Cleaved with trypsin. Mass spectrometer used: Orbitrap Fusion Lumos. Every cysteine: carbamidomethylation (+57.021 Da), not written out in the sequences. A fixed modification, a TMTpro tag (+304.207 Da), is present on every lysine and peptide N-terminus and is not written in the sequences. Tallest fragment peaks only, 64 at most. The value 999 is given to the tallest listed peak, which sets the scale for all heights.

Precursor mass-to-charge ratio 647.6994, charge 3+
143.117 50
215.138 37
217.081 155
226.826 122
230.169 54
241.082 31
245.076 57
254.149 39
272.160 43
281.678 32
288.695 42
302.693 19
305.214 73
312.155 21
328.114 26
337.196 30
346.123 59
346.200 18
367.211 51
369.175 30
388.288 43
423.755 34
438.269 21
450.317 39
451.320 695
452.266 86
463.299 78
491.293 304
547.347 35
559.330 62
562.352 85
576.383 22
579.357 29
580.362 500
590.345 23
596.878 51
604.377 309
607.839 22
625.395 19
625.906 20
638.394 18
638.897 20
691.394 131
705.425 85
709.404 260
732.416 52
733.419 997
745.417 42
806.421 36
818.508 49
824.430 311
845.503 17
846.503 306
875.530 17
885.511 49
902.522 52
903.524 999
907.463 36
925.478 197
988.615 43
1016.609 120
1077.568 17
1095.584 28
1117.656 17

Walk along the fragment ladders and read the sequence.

With a charge of 3+, the precursor at m/z 647.6994 amounts to 1940.076 Da as a neutral molecule.

y series | from C-terminus | start H2O + H+ (19.018):
y1 451.320: +432.302 = K(+304.21)
y2 580.362: +129.042 = E
y3 709.404: +129.042 = E
y4 824.430: +115.026 = D
y5 925.478: +101.048 = T
y7 1095.584: +170.106 = a gap that fits A + V, or G + L/I (order open)
The last y ion falls 845.50 short of MH+, which corresponds to a gap that this step does not resolve

b-ion series, N-terminus onward, starting at 1.007 (a proton):
b1 491.293: +490.286 = W with the terminal +304.21
b2 604.377: +113.084 = L/I
b3 733.419: +129.042 = E
b4 846.503: +113.084 = L/I
b5 903.524: +57.021 = G
b6 1016.609: +113.085 = L/I
b7 1117.656: +101.047 = T

This spectrum was matched to WLELGLTDEEK, which has a computed mass of 1940.075 Da. Note that the steps do not separate L from I.

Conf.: very strong, 99%
Identified fragments: int LT at 215.138, int TD at 217.081, int DE at 245.076, int GLT-H2O at 254.149, int GLT at 272.160, y2-H2O++ at 281.678, cleaved tag at 305.214, int TDE-H2O at 328.114, int TDE at 346.123, y3-H2O++ at 346.200, y1 at 451.320, a1 at 463.299, b1 at 491.293, y2-H2O at 562.352, a2 at 576.383, y2 at 580.362, b2 at 604.377, y3-H2O at 691.394, a3 at 705.425, y3 at 709.404, b3 at 733.419, y4-H2O at 806.421, a4 at 818.508, y4 at 824.430, b4 at 846.503, a5 at 875.530, b5-H2O at 885.511, b5 at 903.524, y5-H2O at 907.463, y5 at 925.478, a6 at 988.615, b6 at 1016.609, y7-H2O at 1077.568, y7 at 1095.584, b7 at 1117.656